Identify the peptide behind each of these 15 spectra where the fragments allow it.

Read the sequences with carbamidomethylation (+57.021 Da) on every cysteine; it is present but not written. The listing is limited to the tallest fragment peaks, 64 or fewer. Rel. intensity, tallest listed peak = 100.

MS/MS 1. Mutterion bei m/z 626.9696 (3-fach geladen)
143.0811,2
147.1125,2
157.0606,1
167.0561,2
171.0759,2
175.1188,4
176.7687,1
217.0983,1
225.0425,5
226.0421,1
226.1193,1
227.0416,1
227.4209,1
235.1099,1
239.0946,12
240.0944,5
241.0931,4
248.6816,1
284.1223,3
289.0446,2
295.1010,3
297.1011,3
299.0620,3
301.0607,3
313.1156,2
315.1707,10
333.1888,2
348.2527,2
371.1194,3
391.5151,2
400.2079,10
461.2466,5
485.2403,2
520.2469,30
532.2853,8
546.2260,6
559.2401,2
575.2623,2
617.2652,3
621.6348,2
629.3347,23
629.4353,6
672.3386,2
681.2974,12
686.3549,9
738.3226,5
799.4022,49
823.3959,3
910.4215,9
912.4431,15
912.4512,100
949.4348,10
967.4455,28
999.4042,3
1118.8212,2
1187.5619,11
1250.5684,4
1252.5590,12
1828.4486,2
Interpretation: KGP(+15.99)P(+15.99)GPP(+15.99)GSSGP(+15.99)P(+15.99)GPAGATGR (0.35) or KGPP(+15.99)GP(+15.99)P(+15.99)GSSGP(+15.99)P(+15.99)GPAGATGR (0.35) or something else (0.30)
The doubt is over which residue is modified.
Annotation (first sequence): 175.1188 y1; 333.1888 y3; 461.2466 y5; 532.2853 y6; 629.3347 y7; 315.1707 y7²⁺; 686.3549 y8; 799.4022 y9; 400.2079 y9²⁺; 912.4512 y10; 485.2403 y11²⁺; 823.3959 b9; 910.4215 b10; 967.4455 b11; 1250.5684 b14; 520.2469 y12-NH3²⁺; 226.1193 b5-H2O²⁺; 949.4348 b11-H2O; 617.2652 b14-NH3²⁺; 143.0811 internal-GP(+15.99)-CO; 171.0759 internal-GP(+15.99); 284.1223 internal-GP(+15.99)P(+15.99)

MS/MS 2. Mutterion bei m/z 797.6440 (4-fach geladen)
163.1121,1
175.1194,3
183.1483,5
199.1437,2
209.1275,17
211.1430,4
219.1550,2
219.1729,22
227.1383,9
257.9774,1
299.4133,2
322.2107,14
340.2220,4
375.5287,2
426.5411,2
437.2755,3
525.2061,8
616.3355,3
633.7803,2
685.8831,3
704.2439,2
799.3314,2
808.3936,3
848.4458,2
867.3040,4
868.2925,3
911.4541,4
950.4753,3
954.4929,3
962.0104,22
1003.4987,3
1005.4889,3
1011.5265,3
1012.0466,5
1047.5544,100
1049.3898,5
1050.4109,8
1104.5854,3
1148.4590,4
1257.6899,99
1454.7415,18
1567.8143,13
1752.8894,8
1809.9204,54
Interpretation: MPCAEDYLSVVLNQLCVLHEK(+14.02)TPVSDR (0.25) or MPCAEDYLSVVLNQLCVLHE(+14.02)KTPVSDR (0.05) or MPCAEDYLSVVLNQLCVLHEKTPVSD(+14.02)R (0.05) or something else (0.65)
The doubt is over which residue is modified.
Annotation (first sequence): 175.1194 y1; 1454.7415 y12; 1567.8143 y13; 848.4458 y14²⁺; 1809.9204 y15; 962.0104 y16²⁺; 1011.5265 y17²⁺; 1104.5854 y19²⁺; 704.2439 b6; 867.3040 b7; 1049.3898 b9-H2O; 1148.4590 b10-H2O

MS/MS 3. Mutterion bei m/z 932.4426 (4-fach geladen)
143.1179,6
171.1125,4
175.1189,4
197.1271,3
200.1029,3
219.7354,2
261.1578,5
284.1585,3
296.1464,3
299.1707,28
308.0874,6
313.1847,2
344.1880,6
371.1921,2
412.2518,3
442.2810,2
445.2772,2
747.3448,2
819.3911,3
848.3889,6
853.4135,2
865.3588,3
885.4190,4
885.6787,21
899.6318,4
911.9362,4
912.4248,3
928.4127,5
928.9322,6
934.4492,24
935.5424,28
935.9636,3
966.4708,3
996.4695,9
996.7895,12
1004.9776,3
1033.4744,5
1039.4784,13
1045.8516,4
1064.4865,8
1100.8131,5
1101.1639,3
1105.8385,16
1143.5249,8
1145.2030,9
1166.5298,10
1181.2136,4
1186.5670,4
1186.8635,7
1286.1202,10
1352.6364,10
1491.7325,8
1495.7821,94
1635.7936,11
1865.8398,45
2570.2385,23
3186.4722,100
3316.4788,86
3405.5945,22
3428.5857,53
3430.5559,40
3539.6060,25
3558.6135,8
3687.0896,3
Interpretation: unknown

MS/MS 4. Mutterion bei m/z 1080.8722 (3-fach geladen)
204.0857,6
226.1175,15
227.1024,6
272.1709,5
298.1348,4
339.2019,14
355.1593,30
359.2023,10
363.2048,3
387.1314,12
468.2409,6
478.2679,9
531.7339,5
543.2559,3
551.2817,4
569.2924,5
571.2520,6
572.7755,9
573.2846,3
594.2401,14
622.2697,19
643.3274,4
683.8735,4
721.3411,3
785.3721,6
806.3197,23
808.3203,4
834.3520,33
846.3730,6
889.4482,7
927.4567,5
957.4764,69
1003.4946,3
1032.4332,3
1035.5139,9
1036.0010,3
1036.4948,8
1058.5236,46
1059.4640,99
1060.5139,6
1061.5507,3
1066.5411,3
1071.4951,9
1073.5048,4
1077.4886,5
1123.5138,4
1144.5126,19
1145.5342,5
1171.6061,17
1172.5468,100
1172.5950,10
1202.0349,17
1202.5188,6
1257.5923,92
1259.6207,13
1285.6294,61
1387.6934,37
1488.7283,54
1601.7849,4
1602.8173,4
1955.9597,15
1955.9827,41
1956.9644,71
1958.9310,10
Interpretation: no confident match

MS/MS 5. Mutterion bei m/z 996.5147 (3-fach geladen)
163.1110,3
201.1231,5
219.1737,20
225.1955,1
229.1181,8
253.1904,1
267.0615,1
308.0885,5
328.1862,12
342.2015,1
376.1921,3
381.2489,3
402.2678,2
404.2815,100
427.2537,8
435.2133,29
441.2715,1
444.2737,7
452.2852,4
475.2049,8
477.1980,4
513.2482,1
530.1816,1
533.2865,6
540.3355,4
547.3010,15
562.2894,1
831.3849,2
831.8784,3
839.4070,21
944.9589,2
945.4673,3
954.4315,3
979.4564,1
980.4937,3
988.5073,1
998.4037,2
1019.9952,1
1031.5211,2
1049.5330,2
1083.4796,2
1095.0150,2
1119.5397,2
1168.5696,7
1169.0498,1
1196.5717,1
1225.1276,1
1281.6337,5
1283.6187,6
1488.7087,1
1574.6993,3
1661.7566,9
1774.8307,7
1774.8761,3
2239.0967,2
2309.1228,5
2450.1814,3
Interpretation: (+26.02)-ILQAVQAAEDAAGQALQQADHTWATVVR (0.35) or something else (0.65)
Annotation: 1119.5397 y21²⁺; 2309.1228 y22; 253.1904 b2; 381.2489 b3; 452.2852 b4; 2239.0967 b22-H2O; 225.1955 a2

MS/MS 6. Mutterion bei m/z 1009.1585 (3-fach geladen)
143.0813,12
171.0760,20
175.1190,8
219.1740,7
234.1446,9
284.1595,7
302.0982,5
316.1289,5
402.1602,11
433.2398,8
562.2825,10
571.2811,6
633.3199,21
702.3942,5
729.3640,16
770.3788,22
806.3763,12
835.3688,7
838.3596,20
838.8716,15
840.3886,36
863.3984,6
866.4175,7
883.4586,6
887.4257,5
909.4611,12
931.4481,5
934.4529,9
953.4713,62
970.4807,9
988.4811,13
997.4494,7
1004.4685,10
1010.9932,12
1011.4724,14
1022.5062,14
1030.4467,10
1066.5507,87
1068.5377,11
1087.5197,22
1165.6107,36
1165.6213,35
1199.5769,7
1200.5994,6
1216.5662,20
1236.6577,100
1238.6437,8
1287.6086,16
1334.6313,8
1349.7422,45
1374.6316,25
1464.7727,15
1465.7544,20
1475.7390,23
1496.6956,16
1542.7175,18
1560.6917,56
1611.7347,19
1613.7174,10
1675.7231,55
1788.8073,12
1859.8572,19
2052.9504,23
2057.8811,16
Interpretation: DADLRPGDIIVAIN(+0.98)GESAEGM(+15.99)LHAEAQSK at M+1 (0.90)
Formula: C126H206N36O48S | Bonds covered: 20 of 28 | Taxon: Homo sapiens
Annotation: 234.1446 y2; 433.2398 y4; 562.2825 y5; 633.3199 y6; 770.3788 y7; 883.4586 y8; 1087.5197 y10; 1216.5662 y11; 1287.6086 y12; 1374.6316 y13; 1560.6917 y15; 1675.7231 y16; 838.3596 y16²⁺; 1788.8073 y17; 1859.8572 y18; 970.4807 y28³⁺; 302.0982 b3; 571.2811 b5; 840.3886 b8; 953.4713 b9; 1066.5507 b10; 1165.6213 b11; 1236.6577 b12; 1349.7422 b13; 1464.7727 b14; 1496.6956 y15-CH4SO

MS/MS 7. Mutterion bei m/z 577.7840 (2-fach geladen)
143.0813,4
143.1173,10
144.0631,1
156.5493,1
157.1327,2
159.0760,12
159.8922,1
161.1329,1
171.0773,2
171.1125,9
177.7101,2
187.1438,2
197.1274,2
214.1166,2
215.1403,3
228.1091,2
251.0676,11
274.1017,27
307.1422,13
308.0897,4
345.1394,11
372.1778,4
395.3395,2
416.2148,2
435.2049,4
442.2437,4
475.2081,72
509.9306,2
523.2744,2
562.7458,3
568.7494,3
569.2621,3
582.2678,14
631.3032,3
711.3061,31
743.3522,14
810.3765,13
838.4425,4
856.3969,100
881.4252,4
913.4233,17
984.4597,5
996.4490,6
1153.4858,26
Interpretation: GLAGP(+15.99)P(+15.99)GMP(+15.99)GPR (0.50) or GLAGP(+15.99)PGM(+15.99)P(+15.99)GPR (0.20) or something else (0.30)
The doubt is over which residue is modified.
Annotation (first sequence): 442.2437 y4; 743.3522 y7; 372.1778 y7²⁺; 856.3969 y8; 913.4233 y9; 984.4597 y10; 171.1125 b2; 307.1422 y6-NH3²⁺; 143.1173 a2; 569.2621 precursor-NH3²⁺

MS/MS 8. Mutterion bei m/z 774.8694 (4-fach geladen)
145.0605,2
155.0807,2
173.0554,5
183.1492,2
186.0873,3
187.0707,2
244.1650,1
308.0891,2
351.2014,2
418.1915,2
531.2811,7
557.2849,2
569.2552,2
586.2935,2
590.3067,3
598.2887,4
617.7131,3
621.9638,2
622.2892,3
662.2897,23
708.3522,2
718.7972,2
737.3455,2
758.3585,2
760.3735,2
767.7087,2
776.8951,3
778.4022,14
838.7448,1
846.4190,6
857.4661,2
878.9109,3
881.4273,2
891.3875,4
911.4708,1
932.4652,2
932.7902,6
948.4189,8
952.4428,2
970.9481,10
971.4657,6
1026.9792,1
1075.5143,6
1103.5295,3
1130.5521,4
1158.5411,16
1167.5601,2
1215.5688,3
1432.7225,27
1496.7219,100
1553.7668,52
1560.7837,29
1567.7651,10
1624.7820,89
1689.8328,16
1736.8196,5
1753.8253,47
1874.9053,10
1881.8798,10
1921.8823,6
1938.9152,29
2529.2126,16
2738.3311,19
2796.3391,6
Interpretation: GDEGPIGHQGPIGQEGAP(+15.99)GRPGSPGLP(+15.99)GM(+15.99)P(+15.99)GR (0.15) or GDEGPIGHQGPIGQEGAPGRPGSP(+15.99)GLP(+15.99)GM(+15.99)P(+15.99)GR (0.10) or GDEGPIGHQGPIGQEGAPGRP(+15.99)GSPGLP(+15.99)GM(+15.99)P(+15.99)GR (0.10) or something else (0.65)
The doubt is over which residue is modified.
Annotation (first sequence): 662.2897 y6; 1496.7219 y15; 1567.7651 y16; 1624.7820 y17; 1753.8253 y18; 1881.8798 y19; 1938.9152 y20; 1103.5295 y23²⁺; 1167.5601 y24²⁺; 2738.3311 y28; 932.4652 y29³⁺; 173.0554 b2; 569.2552 b6; 891.3875 b9; 948.4189 b10; 1158.5411 b12; 1215.5688 b13; 598.2887 y6-CH4SO; 1432.7225 y15-CH4SO; 1560.7837 y17-CH4SO; 1689.8328 y18-CH4SO; 1874.9053 y20-CH4SO; 1921.8823 y20-NH3; 145.0605 a2; 1130.5521 a12; 155.0807 internal-GP; 186.0873 internal-QG; 187.0707 internal-EG; 590.3067 internal-PIGHQG

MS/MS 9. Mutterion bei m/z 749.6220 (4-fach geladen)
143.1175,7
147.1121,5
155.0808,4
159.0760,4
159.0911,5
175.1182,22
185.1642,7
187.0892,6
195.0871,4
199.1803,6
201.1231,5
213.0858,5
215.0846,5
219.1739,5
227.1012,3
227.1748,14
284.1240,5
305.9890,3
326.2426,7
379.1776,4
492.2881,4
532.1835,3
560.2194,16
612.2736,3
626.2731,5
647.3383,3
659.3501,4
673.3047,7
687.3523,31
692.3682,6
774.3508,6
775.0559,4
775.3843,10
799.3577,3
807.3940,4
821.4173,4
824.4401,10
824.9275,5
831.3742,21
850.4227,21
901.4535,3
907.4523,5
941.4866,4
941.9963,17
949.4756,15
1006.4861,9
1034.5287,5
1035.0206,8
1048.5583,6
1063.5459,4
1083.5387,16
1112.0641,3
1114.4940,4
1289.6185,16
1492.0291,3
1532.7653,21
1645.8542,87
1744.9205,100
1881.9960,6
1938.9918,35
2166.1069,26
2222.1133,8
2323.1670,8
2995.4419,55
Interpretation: M(+15.99)LE(-18.01)MGITGPEGHVLSRPEELEAEAVFR (0.65) or MLE(-18.01)M(+15.99)GITGPEGHVLSRPEELEAEAVFR (0.15) or something else (0.20)
The doubt is over which residue is modified.
Annotation (first sequence): 175.1182 y1; 492.2881 y4; 692.3682 y6; 821.4173 y7; 1063.5459 y9; 1289.6185 y11; 1532.7653 y13; 1645.8542 y14; 1744.9205 y15; 1881.9960 y16; 941.4866 y16²⁺; 1938.9918 y17; 1034.5287 y18²⁺; 2222.1133 y20; 2323.1670 y21; 775.0559 y21³⁺; 560.2194 b5; 673.3047 b6; 774.3508 b7; 831.3742 b8; 1114.4940 b11; 626.2731 b12²⁺; 2995.4419 precursor; 155.0808 internal-GP; 159.0760 internal-TG; 195.0871 internal-GH; 201.1231 internal-LS; 227.1012 internal-PE; 284.1240 internal-GPE

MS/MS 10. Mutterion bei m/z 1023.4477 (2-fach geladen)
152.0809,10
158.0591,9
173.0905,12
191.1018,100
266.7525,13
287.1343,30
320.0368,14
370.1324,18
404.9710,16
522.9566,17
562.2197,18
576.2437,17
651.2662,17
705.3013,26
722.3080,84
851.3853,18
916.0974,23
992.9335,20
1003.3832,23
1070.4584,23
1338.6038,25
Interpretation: GGSYSQAASSN(+0.98)SAQGSDVSLTA (0.45) or GGSYSQAASSNSAQ(+0.98)GSDVSLTA (0.15) or something else (0.40)
Annotation (first sequence): 191.1018 y2; 651.2662 b7; 722.3080 b8; 173.0905 y2-H2O; 562.2197 b6-H2O; 287.1343 internal-SQA

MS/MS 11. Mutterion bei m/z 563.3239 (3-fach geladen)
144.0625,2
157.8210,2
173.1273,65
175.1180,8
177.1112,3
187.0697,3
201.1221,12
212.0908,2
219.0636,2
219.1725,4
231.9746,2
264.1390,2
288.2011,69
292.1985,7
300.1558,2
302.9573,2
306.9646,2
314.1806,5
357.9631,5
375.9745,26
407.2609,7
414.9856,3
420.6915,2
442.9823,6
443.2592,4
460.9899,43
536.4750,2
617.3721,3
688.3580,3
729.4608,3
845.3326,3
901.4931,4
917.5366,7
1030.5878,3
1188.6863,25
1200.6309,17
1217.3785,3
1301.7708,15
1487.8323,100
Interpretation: SLGEISALTSK(+14.02)LADLR (0.30) or SLGEISALTSKLAD(+14.02)LR (0.10) or something else (0.60)
The doubt is over which residue is modified.
Annotation (first sequence): 175.1180 y1; 288.2011 y2; 729.4608 y6; 917.5366 y8; 1188.6863 y11; 1301.7708 y12; 1487.8323 y14; 201.1221 b2; 173.1273 a2; 187.0697 internal-GE; 300.1558 internal-LGE

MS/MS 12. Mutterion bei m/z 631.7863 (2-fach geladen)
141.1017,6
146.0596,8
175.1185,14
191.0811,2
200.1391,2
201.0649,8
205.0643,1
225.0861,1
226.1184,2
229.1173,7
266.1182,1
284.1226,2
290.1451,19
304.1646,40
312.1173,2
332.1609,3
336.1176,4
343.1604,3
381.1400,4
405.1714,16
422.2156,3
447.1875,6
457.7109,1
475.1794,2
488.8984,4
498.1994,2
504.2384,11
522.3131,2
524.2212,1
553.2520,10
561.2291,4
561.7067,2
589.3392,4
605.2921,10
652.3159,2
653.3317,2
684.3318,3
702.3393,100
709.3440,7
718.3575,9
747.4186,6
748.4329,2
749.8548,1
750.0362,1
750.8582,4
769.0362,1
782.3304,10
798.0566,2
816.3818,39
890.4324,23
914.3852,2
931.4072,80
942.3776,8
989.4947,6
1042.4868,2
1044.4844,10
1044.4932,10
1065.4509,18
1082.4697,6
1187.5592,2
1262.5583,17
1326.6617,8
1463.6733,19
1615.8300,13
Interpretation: W(+31.99)IDNPTVDDR (0.90)
Formula: C53H79N15O21 | Bonds covered: 9 of 9 | Taxon: Homo sapiens
Annotation: 175.1185 y1; 290.1451 y2; 405.1714 y3; 504.2384 y4; 605.2921 y5; 702.3393 y6; 816.3818 y7; 931.4072 y8; 1044.4932 y9; 332.1609 b2; 447.1875 b3; 561.2291 b4; 684.3318 y6-H2O; 343.1604 y6-NH3²⁺; 914.3852 y8-NH3; 191.0811 a1; 304.1646 a2; 1262.5583 precursor; 229.1173 internal-ID

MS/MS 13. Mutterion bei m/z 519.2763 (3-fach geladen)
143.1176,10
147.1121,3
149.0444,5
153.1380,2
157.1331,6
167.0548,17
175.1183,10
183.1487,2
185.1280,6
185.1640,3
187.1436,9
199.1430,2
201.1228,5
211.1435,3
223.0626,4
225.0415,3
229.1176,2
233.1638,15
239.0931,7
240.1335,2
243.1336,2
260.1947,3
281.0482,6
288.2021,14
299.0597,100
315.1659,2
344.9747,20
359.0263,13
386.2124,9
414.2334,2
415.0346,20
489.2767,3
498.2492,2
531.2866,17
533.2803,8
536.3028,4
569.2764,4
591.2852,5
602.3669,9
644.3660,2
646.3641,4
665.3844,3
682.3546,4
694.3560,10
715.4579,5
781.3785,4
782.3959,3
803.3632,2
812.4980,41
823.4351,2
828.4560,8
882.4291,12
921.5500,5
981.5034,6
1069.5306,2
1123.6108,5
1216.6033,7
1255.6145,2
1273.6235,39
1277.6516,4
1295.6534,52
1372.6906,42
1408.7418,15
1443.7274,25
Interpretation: FLGDK(+14.02)VTSYGGELR (0.85) or something else (0.15)
Formula: C70H110N18O22 | Bonds covered: 10 of 13 | Taxon: Homo sapiens
Annotation: 175.1183 y1; 288.2021 y2; 531.2866 y5; 694.3560 y6; 781.3785 y7; 882.4291 y8; 981.5034 y9; 1123.6108 y10; 1295.6534 y12; 1408.7418 y13; 1277.6516 y12-H2O; 682.3546 b13-H2O²⁺; 233.1638 a2; 315.1659 internal-GDK(+14.02); 414.2334 internal-GDK(+14.02)V

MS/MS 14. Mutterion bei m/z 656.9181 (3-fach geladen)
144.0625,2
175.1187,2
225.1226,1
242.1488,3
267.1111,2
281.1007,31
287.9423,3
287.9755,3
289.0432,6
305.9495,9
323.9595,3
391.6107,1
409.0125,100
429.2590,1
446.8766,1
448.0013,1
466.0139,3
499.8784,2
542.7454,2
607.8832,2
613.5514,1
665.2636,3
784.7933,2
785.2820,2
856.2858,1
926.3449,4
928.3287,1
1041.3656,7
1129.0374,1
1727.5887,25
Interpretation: LQCTCQHN(+0.98)TCGGTCDR (0.90)
Formula: C72H117N27O30S4 | Bonds covered: 6 of 15 | Taxon: Homo sapiens
Annotation: 175.1187 y1; 665.2636 y6; 926.3449 y8; 1041.3656 y9; 1727.5887 y14; 928.3287 y15²⁺; 242.1488 b2; 267.1111 y4-H2O²⁺; 225.1226 b2-NH3

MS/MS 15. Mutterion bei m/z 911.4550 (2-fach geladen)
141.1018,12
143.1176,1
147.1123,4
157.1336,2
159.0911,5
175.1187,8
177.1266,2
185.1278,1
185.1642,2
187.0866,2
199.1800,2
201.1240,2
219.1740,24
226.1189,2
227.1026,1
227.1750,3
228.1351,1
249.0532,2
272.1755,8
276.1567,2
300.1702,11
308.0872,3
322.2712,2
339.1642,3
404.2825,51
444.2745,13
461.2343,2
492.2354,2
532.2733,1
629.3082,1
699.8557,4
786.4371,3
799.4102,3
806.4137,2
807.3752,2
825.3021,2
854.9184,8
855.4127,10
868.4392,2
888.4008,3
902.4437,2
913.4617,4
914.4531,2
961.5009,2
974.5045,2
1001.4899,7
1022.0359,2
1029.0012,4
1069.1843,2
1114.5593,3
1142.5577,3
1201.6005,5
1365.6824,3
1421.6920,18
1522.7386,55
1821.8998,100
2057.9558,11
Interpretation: LWTGYSLLYLEGQEK, carrying a sodium ion in place of a proton (+21.982 Da) at an undetermined site (0.90)
Taxon: Homo sapiens
Annotation: 147.1123 y1; 276.1567 y2; 461.2343 y4; 888.4008 y7; 1001.4899 y8; 1201.6005 y10; 1421.6920 y12; 1522.7386 y13; 854.9184 y14²⁺; 300.1702 b2; 272.1755 a2; 902.4437 precursor-H2O²⁺; 1821.8998 precursor; 159.0911 imm(W); 855.4127 y14²⁺ iso1

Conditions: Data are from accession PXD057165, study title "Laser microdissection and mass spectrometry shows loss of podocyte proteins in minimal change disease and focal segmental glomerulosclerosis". The sample originates from Homo sapiens. Digest: trypsin. Measured on Q Exactive.